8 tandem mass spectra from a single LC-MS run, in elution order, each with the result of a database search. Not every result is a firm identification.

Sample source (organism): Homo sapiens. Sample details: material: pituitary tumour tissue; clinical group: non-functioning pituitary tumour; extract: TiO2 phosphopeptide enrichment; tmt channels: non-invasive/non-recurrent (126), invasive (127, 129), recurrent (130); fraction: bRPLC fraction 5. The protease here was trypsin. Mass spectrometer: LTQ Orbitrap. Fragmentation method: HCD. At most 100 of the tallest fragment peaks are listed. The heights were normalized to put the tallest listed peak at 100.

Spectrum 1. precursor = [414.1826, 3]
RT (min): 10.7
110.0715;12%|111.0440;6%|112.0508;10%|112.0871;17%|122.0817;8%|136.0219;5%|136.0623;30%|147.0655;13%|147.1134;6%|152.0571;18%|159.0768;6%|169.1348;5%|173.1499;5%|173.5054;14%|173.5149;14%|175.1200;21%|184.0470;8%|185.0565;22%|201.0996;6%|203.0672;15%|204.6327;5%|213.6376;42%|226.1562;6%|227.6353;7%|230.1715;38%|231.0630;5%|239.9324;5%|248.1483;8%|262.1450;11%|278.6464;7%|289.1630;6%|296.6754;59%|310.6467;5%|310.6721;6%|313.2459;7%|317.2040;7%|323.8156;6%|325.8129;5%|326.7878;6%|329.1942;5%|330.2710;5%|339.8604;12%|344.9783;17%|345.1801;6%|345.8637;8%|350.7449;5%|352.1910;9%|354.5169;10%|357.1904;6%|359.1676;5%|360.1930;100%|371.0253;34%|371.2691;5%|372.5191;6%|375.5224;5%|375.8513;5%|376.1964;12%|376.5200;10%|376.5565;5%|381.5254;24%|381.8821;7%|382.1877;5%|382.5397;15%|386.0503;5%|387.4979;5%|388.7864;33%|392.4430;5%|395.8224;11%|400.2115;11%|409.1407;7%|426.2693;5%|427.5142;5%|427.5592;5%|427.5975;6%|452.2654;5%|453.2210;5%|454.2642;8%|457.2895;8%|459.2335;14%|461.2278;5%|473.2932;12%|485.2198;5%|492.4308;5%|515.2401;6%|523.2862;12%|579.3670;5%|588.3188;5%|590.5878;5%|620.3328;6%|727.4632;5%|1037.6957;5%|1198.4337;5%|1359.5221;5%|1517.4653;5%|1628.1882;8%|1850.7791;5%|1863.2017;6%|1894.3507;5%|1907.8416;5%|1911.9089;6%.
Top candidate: [TMT6plex]-SHS[Phospho]PM[Oxidation]SNR
Estimated confidence: 0.90
Other possibilities: n/a
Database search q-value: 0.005
Neutral mass: 1239.526 Da
Order taken from the database: P4-M5
Peak identities: 230.17 [whole tag] | 381.53 [p-H3PO4³⁺] | 175.12 [y1] | 112.09 [R-NH3 immonium] | 459.23 [y4-CH4SO] | 110.07 [H immonium] | 523.29 [b3-H3PO4] | 376.20 [y3] | 262.15 [b3-H3PO4²⁺] | 454.26 [b2] | 278.65 [y5-CH4SO²⁺] | 227.64 [b2²⁺] | 317.20 [b1] | 289.16 [y2] | 620.33 [b4-H3PO4] | 310.67 [b4-H3PO4²⁺] | 359.17 [y3-NH3] | 426.27 [a2] | 310.65 [y5²⁺]

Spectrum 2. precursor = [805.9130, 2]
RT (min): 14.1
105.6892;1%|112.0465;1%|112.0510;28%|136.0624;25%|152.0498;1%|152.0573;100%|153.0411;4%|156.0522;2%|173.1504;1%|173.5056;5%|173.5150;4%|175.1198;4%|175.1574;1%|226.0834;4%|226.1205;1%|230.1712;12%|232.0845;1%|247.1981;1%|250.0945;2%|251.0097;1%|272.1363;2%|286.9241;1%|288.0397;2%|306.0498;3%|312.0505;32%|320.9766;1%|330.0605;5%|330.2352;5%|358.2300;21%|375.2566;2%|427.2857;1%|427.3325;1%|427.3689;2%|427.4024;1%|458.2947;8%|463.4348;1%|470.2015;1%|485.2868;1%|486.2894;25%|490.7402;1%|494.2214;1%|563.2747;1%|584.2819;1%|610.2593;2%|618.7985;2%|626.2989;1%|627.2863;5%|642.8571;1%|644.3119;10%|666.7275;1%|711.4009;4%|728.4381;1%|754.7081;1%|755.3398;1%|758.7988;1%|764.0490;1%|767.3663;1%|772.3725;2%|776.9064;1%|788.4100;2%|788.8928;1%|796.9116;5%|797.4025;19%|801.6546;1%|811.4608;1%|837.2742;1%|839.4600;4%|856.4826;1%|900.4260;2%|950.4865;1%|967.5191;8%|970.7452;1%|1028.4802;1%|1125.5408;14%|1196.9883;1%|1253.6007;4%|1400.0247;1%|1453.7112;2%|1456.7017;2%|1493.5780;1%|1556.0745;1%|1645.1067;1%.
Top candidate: [TMT6plex]-QQPQQQPSGNNR
Estimated confidence: 0.99
Other possibilities: n/a
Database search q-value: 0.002
Neutral mass: 1609.811 Da
Order taken from the database: P3-Q4, P7-N11
Peak identities: 486.29 [b2] | 358.23 [b1] | 797.40 [p-NH3²⁺] | 1125.54 [y10] | 230.17 [whole tag] | 644.31 [y6] | 967.52 [b6] | 458.29 [a2] | 627.29 [y6-NH3] | 796.91 [p-H2O²⁺] | 330.24 [a1] | 1253.60 [y11] | 711.40 [b4] | 839.46 [b5] | 175.12 [y1] | 900.43 [y8] | 772.37 [y7] | 272.14 [y2-NH3] | 811.46 [a5] | 470.20 [int PSGNN] | 755.34 [y7-NH3] | 563.27 [y10²⁺] | 626.30 [y6-H2O] | 950.49 [b6-NH3]

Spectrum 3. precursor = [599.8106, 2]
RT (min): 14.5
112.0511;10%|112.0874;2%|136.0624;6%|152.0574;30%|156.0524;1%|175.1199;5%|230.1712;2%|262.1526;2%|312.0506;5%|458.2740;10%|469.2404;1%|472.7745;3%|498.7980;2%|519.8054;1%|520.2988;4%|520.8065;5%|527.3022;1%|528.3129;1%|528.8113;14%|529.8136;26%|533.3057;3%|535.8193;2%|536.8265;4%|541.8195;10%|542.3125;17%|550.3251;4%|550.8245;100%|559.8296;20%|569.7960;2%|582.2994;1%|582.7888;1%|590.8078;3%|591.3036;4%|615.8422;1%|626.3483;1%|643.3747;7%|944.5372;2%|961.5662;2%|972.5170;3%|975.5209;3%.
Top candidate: [TMT6plex]-SRTS[Phospho]PVSR
Estimated confidence: 0.85
Other possibilities: [TMT6plex]-S[Phospho]RTSPVSR (0.10)
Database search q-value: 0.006
Neutral mass: 1197.607 Da
Order taken from the database: S1-S4, P5-V6
Peak identities for the first candidate: 550.82 [p-H3PO4²⁺] | 458.27 [y4] | 643.37 [b4-H3PO4] | 175.12 [y1] | 591.30 [p-NH3²⁺] | 590.81 [p-H2O²⁺] | 262.15 [y2] | 112.09 [R-NH3 immonium] | 230.17 [whole tag] | 469.24 [b6²⁺] | 527.30 [y5-H3PO4]

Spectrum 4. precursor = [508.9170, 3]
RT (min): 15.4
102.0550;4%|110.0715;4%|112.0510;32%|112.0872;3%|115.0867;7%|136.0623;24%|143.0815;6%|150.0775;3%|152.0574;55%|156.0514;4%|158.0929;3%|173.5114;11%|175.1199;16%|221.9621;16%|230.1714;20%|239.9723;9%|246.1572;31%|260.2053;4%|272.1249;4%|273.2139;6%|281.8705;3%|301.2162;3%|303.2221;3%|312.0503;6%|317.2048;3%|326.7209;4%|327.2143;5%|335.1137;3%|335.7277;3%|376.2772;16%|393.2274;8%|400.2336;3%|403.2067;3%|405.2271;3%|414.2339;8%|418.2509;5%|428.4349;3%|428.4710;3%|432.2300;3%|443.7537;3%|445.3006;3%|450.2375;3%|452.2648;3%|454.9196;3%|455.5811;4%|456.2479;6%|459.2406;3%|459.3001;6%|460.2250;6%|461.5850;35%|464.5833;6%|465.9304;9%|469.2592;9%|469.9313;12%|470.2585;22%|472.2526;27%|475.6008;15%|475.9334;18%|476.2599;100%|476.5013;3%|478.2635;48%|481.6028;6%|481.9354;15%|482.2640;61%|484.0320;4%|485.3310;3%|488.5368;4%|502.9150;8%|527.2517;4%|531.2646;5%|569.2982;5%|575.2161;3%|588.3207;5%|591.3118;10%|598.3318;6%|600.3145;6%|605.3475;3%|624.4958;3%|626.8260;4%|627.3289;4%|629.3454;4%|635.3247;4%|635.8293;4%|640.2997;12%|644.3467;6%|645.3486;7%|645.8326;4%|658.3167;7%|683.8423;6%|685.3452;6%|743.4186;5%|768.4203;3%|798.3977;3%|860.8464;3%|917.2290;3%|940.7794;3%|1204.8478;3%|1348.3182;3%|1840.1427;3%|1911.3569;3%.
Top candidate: [TMT6plex]-TSPGGRTS[Phospho]PEAR
Estimated confidence: 0.98
Other possibilities: n/a
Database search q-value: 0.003
Neutral mass: 1523.729 Da
Order taken from the database: T1-S2, P3-G5, P9-E10
Peak identities: 476.26 [p-H3PO4³⁺] | 478.26 [b8-H3PO4²⁺] | 246.16 [y2] | 472.25 [y4] | 230.17 [whole tag] | 175.12 [y1] | 640.30 [b10²⁺] | 591.31 [b10-H3PO4²⁺] | 502.92 [p-H2O³⁺] | 393.23 [b6²⁺] | 418.25 [b2] | 102.06 [E immonium] | 527.25 [b8²⁺] | 629.35 [b5] | 627.33 [b11-H3PO4²⁺ 13C] | 626.83 [b11-H3PO4²⁺] | 112.09 [R-NH3 immonium] | 303.22 [a1] | 768.42 [b6-NH3] | 158.09 [y1-NH3] | 443.75 [b7²⁺]

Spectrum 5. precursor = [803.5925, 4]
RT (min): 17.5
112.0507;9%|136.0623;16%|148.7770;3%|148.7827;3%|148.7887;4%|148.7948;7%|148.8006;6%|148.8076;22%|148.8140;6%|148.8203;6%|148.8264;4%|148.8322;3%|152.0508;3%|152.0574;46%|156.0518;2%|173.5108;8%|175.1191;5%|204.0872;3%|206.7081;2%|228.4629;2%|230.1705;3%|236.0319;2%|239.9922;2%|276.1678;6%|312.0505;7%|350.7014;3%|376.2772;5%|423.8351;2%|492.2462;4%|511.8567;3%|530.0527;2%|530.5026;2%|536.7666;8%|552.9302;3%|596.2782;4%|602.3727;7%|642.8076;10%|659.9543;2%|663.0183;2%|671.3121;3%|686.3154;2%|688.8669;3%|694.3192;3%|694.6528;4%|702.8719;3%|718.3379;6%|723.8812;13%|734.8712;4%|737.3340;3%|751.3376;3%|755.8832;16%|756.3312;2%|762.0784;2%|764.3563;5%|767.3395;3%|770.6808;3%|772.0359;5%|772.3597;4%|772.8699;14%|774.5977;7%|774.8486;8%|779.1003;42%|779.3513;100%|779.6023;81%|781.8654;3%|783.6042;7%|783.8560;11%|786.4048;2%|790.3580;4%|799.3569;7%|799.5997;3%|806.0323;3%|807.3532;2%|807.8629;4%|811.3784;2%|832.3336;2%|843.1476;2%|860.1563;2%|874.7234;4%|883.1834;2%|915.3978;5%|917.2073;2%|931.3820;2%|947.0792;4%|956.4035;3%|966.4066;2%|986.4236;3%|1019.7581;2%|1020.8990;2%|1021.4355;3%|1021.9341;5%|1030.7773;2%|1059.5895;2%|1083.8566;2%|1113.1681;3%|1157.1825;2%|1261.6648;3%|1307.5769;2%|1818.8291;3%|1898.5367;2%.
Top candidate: [TMT6plex]-GGRAEGEGEPDSEREPES[Phospho]EGEPESETR
Estimated confidence: 0.80
Other possibilities: [TMT6plex]-GGRAEGEGEPDS[Phospho]EREPESEGEPESETR (0.05)
Neutral mass: 3210.341 Da
Peak identities for the first candidate: 779.35 [p-H3PO4⁴⁺ 13C] | 779.60 [p-H3PO4⁴⁺ 13C2] | 779.10 [p-H3PO4⁴⁺] | 642.81 [b11²⁺] | 536.77 [b9²⁺] | 718.34 [y6] | 276.17 [y2] | 915.40 [y16-H3PO4²⁺] | 175.12 [y1] | 1021.93 [y18-H3PO4²⁺ 13C] | 492.25 [y4] | 671.31 [b17³⁺] | 1021.44 [y18-H3PO4²⁺] | 350.70 [b5²⁺] | 230.17 [whole tag] | 552.93 [b14³⁺] | 686.32 [b12²⁺] | 807.35 [y14-H3PO4²⁺]

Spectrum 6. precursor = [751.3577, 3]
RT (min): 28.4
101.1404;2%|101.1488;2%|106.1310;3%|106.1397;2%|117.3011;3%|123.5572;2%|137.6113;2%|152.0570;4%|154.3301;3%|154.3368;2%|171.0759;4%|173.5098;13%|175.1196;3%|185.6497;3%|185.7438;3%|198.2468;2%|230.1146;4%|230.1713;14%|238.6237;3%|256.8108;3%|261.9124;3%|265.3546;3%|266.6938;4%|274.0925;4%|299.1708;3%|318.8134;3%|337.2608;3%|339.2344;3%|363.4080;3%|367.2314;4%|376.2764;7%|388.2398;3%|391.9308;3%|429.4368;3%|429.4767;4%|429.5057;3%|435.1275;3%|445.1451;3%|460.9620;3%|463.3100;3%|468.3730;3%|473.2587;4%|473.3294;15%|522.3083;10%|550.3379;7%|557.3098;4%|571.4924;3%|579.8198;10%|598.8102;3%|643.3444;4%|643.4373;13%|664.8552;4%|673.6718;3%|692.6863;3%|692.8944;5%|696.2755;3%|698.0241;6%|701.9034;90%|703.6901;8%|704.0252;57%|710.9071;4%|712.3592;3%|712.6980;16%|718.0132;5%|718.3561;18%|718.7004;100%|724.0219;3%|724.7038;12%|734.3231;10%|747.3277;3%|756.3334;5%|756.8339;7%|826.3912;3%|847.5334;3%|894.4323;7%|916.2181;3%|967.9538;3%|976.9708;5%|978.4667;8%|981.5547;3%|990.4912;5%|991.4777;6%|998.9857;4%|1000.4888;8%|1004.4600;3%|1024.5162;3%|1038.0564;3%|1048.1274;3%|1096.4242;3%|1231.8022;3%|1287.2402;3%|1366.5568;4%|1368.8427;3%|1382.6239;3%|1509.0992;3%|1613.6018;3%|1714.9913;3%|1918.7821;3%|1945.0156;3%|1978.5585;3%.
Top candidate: [TMT6plex]-HSENETS[Phospho]DREDGLPK[TMT6plex]
Estimated confidence: 0.65
Other possibilities: [TMT6plex]-HSENET[Phospho]SDREDGLPK[TMT6plex] (0.30)
Neutral mass: 2251.051 Da
Peak identities for the first candidate: 718.70 [p-H3PO4³⁺] | 473.33 [y2] | 230.17 [whole tag] | 643.44 [y4] | 522.31 [y7²⁺] | 579.82 [y8²⁺] | 376.28 [y1] | 894.43 [y14-H3PO4²⁺] | 756.83 [b11-H3PO4²⁺ 13C] | 756.33 [b11-H3PO4²⁺] | 367.23 [b1] | 664.86 [y10-H3PO4²⁺] | 826.39 [b5] | 339.23 [a1]

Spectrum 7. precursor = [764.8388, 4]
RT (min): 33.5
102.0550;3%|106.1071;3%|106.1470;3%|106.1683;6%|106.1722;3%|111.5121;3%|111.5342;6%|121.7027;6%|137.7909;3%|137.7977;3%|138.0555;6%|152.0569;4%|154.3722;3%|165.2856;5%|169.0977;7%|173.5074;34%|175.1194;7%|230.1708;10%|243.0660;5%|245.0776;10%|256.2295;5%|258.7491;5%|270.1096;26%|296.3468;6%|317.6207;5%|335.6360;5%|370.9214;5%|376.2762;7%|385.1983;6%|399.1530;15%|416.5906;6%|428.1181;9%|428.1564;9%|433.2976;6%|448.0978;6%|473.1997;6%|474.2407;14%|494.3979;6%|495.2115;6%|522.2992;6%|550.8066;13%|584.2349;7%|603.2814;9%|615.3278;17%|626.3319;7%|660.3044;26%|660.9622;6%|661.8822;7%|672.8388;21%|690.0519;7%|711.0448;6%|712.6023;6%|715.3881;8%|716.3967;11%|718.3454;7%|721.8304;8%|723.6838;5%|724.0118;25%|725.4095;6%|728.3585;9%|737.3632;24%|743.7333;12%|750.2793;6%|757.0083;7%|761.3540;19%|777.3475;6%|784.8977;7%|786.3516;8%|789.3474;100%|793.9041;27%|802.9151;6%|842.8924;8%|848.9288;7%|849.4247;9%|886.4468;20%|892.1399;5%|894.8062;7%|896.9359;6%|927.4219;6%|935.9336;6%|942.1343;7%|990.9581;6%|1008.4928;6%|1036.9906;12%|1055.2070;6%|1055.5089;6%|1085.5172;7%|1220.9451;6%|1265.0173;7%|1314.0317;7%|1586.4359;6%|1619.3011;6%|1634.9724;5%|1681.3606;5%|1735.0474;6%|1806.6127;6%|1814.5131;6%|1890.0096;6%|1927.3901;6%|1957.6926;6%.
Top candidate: [TMT6plex]-EDEGEPGDEGQLEDEGS[Phospho]QEK[TMT6plex]QGR
Estimated confidence: 0.99
Other possibilities: n/a
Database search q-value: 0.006
Neutral mass: 3055.326 Da
Order taken from the database: E1-D2, P6-Q11, D14-G22
Peak identities: 789.35 [b5] | 793.90 [y12-H3PO4²⁺] | 660.30 [b4] | 270.11 [int PGD] | 737.36 [y11-H3PO4²⁺] | 672.84 [y10-H3PO4²⁺] | 886.45 [y14-H3PO4²⁺] | 761.35 [a5] | 615.33 [y9-H3PO4²⁺] | 399.15 [int EPGD] | 474.24 [b2] | 550.81 [y8-H3PO4²⁺] | 1036.99 [y17-H3PO4²⁺] | 230.17 [whole tag] | 603.28 [b3] | 842.89 [y12²⁺] | 786.35 [y11²⁺] | 721.83 [y10²⁺] | 1085.52 [y18-H3PO4²⁺] | 175.12 [y1] | 584.23 [int PGDEGQ] | 522.30 [y7-H3PO4²⁺] | 990.96 [y15-H2O²⁺] | 777.35 [y11-H2O²⁺] | 102.06 [E immonium]

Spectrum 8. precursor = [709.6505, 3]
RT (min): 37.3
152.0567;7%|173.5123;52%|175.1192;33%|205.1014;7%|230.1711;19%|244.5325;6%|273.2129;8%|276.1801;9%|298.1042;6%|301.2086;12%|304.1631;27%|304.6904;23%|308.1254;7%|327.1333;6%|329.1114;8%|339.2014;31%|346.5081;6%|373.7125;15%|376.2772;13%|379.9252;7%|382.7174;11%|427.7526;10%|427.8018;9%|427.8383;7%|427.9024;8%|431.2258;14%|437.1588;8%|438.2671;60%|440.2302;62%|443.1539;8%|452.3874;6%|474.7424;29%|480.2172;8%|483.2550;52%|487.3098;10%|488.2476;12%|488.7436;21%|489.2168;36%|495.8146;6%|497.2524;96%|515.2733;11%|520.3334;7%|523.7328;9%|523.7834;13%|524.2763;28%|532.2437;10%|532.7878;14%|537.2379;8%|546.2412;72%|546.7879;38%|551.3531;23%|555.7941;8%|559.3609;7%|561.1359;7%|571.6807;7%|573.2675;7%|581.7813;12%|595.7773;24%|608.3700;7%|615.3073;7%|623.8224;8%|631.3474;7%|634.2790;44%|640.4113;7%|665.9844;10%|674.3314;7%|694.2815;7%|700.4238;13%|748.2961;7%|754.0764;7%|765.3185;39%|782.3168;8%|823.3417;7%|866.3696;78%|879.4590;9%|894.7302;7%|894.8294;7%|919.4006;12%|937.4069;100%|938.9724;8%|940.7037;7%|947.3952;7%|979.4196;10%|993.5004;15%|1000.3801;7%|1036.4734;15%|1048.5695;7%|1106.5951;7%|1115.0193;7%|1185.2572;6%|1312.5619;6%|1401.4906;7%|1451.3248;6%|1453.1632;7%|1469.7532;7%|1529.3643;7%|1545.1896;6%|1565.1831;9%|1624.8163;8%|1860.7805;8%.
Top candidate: [TMT6plex]-AHLGS[Phospho]SDNVATMSNEER
Estimated confidence: 0.90
Other possibilities: [TMT6plex]-AHLGSS[Phospho]DNVATMSNEER (0.05)
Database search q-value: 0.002
Neutral mass: 2125.930 Da
Order taken from the database: S5-D7, S13-E15
Peak identities for the first candidate: 937.41 [y8] | 497.25 [b8-H3PO4²⁺] | 866.37 [y7] | 546.24 [b8²⁺] | 440.23 [b7-H3PO4²⁺] | 438.27 [b2] | 634.28 [y5] | 765.32 [y6] | 546.79 [b9-H3PO4²⁺] | 489.22 [b7²⁺] | 175.12 [y1] | 339.20 [b5-H3PO4²⁺] | 304.16 [y2] | 595.78 [b9²⁺] | 551.35 [b3] | 304.69 [b4²⁺] | 230.17 [whole tag] | 1036.47 [y9] | 993.50 [b8-H3PO4] | 301.21 [b1] | 919.40 [y8-H2O] | 382.72 [b6-H3PO4²⁺] | 276.18 [b3²⁺] | 879.46 [b7-H3PO4] | 537.24 [b8-H2O²⁺] | 273.21 [a1] | 480.22 [b7-H2O²⁺] | 748.30 [y6-NH3] | 608.37 [b4]